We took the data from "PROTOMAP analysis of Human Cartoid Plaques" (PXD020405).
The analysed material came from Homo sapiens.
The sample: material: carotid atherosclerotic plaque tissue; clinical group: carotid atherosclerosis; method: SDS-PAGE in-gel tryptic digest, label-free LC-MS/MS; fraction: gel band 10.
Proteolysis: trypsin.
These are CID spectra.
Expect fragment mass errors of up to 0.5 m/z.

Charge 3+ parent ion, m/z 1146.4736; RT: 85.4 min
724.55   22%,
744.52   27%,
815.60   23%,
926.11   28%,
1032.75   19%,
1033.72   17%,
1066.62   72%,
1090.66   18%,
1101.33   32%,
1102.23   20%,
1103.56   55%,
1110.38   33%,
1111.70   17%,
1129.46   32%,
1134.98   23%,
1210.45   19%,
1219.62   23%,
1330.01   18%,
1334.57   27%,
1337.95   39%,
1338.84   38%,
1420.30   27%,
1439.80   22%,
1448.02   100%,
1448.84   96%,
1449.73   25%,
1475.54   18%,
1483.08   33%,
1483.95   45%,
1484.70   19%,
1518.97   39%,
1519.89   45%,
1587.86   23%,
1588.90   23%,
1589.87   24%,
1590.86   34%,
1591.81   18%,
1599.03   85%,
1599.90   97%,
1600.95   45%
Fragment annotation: 744.52 y6, 815.60 y7 +A, 1090.66 y9 +C[+71.0371]T, 1219.62 y10 +E, 1334.57 y11 +D, 724.55 y12^2 +I, 926.11 y15^2 +C[+57.0215]QD, 1032.75 y17^2 +NV, 1101.33 y18^2 +H, 1337.95 y22^2, 1448.02 y24^2 +GY, 1483.08 y25^2 +A, 1518.97 y26^2 +A, 1599.03 y27^2 +C[+57.0215], 1587.86 b14, 1110.38 b19^2, 1588.90 b14 13C
Sequences that fit:
* IQC[+57.0215]AAGYEQSEHNVC[+57.0215]QDIDEC[+71.0371]TAGTHNC[+57.0215]R	very low